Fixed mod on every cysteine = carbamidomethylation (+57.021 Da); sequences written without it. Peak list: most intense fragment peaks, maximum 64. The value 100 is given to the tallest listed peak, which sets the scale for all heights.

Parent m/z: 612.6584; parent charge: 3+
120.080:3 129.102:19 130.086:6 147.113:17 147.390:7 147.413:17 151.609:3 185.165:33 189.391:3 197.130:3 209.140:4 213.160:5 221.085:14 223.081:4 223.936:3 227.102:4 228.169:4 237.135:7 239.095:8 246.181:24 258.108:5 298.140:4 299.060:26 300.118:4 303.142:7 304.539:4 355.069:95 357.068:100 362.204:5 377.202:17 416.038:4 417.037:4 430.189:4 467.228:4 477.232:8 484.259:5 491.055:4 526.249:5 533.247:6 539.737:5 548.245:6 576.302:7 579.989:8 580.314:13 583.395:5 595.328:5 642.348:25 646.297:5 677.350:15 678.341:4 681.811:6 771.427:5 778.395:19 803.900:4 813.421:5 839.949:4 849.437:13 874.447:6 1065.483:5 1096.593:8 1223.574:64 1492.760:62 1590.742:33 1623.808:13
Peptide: VIDTTKDTLATTVDNTK
Match confidence: 0.99
Chemical formula: C77H134N20O31
Calculated monoisotopic mass: 1834.9524 Da
Mass error: +0.5 ppm
Intensity explained: 22%
Bond coverage: 9 of 16
Protein: Perilipin-4-like isoform X1 (LOC113502218, A0A7E5WFK9)
Location: 106-122
Protein's organism: Trichoplusia ni
Annotation: y1-H2O+ = 129.102; y1-NH3+ = 130.086; y1+ = 147.113; a2+ = 185.165; b2+ = 213.160; y3+ = 362.204; y4+ = 477.232; y5+ = 576.302; b11++ = 580.314; y6+ = 677.350; y7+ = 778.395; y15-NH3++ = 803.900; y8+ = 849.437; b8+ = 874.447; y15+ = 1623.808

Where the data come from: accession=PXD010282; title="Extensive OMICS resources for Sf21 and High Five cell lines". Species in the dataset: Spodoptera frugiperda and Trichoplusia ni. Conditions of this sample: strain: High Five; material: cells; extract: tryptic peptides, high pH reversed-phase prefractionated; method: MaxQuant Andromeda peak list, HCD FTMS. Protein digestion was performed with trypsin. The peak lists were processed by MaxQuant, which moves fragments of known charge to their 1+ m/z.